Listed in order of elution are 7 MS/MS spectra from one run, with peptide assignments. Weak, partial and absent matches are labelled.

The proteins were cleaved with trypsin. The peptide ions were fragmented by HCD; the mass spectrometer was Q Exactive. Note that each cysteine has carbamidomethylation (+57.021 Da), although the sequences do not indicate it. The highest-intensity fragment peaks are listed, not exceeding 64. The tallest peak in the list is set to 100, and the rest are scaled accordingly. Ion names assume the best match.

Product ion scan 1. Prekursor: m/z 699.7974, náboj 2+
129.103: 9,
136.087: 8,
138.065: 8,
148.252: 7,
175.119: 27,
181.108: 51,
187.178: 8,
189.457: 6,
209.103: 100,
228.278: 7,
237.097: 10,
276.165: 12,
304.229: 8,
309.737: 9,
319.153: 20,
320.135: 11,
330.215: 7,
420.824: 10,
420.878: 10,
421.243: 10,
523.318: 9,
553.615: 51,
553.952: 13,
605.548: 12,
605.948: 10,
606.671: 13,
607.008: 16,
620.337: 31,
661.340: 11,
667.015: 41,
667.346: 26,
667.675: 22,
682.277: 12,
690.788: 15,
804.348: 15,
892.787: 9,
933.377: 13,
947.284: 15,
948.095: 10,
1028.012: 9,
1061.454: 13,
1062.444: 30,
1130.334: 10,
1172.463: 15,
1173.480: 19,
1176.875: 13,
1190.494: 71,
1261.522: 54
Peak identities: 175.119 [y(1)], 181.108 [a(2)], 209.103 [b(2)], 319.153 [b(3)-H2O], 320.135 [b(3)-NH3], 690.788 [precursor-H2O 2+], 804.348 [y(6)], 933.377 [y(7)], 1062.444 [y(8)], 1172.463 [y(9)-H2O], 1173.480 [y(9)-NH3], 1190.494 [y(9)], 1261.522 [y(10)]
Leading candidate: HAQEEMTHMQ(+0.98)R
Certainty: fairly high, 90%

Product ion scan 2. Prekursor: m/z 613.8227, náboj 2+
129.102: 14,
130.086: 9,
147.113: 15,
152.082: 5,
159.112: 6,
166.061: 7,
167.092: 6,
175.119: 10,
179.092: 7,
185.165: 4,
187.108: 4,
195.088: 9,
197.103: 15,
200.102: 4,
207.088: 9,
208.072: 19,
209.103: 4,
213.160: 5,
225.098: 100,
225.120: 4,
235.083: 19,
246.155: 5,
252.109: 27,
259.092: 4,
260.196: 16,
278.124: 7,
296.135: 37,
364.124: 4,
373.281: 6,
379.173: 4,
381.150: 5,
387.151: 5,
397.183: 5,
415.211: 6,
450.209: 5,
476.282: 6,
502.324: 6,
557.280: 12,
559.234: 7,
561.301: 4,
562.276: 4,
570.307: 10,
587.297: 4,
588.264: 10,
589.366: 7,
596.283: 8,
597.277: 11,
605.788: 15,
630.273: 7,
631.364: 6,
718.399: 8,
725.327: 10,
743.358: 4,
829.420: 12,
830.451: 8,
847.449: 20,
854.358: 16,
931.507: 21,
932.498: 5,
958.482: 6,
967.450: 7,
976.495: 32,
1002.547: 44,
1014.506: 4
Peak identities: -
Leading candidate: not identified

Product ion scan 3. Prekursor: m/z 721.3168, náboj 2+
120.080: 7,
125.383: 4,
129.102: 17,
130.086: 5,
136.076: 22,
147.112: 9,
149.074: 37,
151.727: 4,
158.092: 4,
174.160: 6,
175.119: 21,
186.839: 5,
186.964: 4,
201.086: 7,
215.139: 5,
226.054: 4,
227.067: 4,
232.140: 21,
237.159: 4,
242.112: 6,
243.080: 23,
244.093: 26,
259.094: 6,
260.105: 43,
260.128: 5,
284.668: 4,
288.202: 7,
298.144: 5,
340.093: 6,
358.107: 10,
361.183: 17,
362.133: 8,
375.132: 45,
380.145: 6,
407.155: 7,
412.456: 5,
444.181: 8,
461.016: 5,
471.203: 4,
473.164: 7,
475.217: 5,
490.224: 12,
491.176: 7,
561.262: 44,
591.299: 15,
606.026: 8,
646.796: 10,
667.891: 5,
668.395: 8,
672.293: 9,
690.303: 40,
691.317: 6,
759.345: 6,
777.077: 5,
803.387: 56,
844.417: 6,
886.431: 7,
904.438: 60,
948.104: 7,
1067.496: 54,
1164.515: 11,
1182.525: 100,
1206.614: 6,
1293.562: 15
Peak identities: 136.076 [imm. Y], 158.092 [y(1)-NH3], 175.119 [y(1)], 201.086 [int(GE(+14.02))], 215.139 [int(TL)], 232.140 [y(2)], 243.080 [b(2)-NH3], 244.093 [int(QD)], 260.105 [b(2)], 358.107 [b(3)-NH3], 361.183 [y(3)], 362.133 [int(DYT-H2O)], 375.132 [b(3)], 380.145 [int(DYT)], 407.155 [int(QDY)], 561.262 [y(5)], 646.796 [y(11)-H2O 2+], 672.293 [y(6)-H2O], 690.303 [y(6)], 803.387 [y(7)], 886.431 [y(8)-H2O], 904.438 [y(8)], 1067.496 [y(9)], 1164.515 [y(10)-H2O], 1182.525 [y(10)], 1293.562 [y(11)-NH3]
Leading candidate: MQDYTLEGE(+14.02)EGR
Certainty: medium, 65%

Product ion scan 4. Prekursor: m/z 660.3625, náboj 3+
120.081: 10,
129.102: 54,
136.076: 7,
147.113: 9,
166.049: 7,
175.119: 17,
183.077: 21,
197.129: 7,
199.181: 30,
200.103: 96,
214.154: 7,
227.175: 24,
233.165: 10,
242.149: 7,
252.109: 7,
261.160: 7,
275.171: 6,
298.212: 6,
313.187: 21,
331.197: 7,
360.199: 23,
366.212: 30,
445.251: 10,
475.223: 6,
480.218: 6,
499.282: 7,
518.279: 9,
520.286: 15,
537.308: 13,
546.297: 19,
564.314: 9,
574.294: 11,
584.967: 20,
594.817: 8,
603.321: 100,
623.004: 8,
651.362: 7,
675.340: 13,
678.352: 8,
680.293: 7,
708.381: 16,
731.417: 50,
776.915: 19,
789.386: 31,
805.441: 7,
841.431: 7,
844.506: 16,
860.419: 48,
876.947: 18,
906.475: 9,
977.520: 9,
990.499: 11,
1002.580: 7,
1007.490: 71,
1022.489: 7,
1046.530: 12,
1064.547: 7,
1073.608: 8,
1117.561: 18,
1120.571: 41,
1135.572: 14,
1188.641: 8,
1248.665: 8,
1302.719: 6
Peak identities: -
Leading candidate: no reliable match

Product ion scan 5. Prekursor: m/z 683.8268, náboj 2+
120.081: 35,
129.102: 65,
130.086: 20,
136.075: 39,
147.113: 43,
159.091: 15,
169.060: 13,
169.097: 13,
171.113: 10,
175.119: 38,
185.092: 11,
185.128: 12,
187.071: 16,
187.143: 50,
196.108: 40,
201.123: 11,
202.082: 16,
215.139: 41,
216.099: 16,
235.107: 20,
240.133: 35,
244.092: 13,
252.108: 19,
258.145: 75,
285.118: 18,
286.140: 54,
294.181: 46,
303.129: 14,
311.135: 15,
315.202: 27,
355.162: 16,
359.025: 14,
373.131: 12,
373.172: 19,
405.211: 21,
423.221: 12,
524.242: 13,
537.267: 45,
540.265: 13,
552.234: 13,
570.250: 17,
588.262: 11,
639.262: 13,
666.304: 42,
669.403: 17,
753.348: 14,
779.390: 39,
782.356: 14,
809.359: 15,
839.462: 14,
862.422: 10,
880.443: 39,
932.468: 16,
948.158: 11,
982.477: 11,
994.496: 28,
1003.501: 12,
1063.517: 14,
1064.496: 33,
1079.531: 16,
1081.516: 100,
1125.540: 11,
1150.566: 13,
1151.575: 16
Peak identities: 120.081 [imm. F], 129.102 [y(1)-H2O], 130.086 [y(1)-NH3], 147.113 [y(1)], 169.060 [b(2)-H2O], 187.071 [b(2)], 187.143 [int(TL-CO)], 202.082 [int(SN)], 215.139 [int(TL)], 216.099 [int(NT)], 244.092 [int(EN)], 258.145 [a(3)], 285.118 [int(SNT-H2O)], 286.140 [b(3)], 294.181 [y(2)], 303.129 [int(SNT)], 355.162 [b(4)-H2O], 373.172 [b(4)], 405.211 [y(3)-H2O], 423.221 [y(3)], 537.267 [y(4)], 570.250 [b(6)-H2O], 588.262 [b(6)], 666.304 [y(5)], 779.390 [y(6)], 862.422 [y(7)-H2O], 880.443 [y(7)], 1064.496 [y(9)-NH3], 1081.516 [y(9)]
Leading candidate: (+27.99)-TGVSNTLENEFK
Certainty: medium, 70%
Close rivals: T(+27.99)GVSNTLENEFK, very low, 15%
Same sequence; the site is what is uncertain.

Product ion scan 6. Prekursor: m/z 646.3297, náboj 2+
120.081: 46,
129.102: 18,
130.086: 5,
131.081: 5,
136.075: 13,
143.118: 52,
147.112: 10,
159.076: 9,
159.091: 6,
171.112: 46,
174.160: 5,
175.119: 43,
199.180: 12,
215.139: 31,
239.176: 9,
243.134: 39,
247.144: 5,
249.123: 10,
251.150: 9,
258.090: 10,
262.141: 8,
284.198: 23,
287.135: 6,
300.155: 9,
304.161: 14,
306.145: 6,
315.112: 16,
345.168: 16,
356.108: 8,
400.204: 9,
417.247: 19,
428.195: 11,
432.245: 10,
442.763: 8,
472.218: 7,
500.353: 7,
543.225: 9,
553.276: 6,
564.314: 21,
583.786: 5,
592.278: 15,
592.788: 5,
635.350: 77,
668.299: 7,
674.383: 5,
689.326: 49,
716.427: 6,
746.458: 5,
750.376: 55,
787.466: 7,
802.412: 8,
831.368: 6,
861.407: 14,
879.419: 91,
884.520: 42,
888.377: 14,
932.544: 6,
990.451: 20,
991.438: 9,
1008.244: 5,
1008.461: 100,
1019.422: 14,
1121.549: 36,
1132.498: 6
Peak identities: -
Leading candidate: no peptide assigned

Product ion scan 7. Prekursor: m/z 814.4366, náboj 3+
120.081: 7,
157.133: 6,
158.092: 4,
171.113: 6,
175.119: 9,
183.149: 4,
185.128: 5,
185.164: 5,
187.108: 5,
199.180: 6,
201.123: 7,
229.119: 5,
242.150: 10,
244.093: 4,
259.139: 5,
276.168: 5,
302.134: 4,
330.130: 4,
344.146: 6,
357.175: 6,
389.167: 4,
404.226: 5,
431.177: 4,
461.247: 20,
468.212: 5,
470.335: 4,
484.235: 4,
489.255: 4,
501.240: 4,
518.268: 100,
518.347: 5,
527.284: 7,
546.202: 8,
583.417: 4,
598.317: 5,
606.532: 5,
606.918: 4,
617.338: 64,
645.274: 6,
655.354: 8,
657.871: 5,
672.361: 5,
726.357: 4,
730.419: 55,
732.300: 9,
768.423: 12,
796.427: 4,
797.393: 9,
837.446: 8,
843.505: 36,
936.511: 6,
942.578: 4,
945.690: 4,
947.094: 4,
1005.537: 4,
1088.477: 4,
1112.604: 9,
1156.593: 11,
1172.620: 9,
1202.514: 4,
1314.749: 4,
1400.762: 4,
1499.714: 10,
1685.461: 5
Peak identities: 157.133 [int(AL-CO)], 158.092 [y(1)-NH3], 171.113 [b(2)], 175.119 [y(1)], 185.128 [int(AL)], 187.108 [int(SV)], 201.123 [int(LS)], 229.119 [int(DI)], 242.150 [int(LQ)], 244.093 [int(QD)], 259.139 [y(2)-NH3], 276.168 [y(2)], 302.134 [int(VSD)], 330.130 [int(N(+0.98)DV)], 344.146 [int(DIN(+0.98))], 357.175 [int(LQD)], 389.167 [int(SVSD)], 404.226 [y(3)], 431.177 [int(SDIN(+0.98))], 461.247 [y(4)], 501.240 [y(5)-NH3], 518.268 [y(5)], 527.284 [b(5)], 598.317 [b(6)], 617.338 [y(6)], 730.419 [y(7)], 768.423 [b(8)], 837.446 [y(16) 2+], 843.505 [y(8)], 936.511 [b(10)-H2O], 942.578 [y(9)], 1156.593 [b(12)], 1172.620 [y(11)], 1400.762 [y(13)], 1499.714 [b(15)]
Leading candidate: VALQDAGLSVSDIN(+0.98)DVILVGGQTR
Certainty: medium, 80%
Close rivals: VALQDAGLSVSDINDVILVGGQTR with an M+1 precursor, very low, 15%
Either deamidation, or the instrument picked a heavier isotope.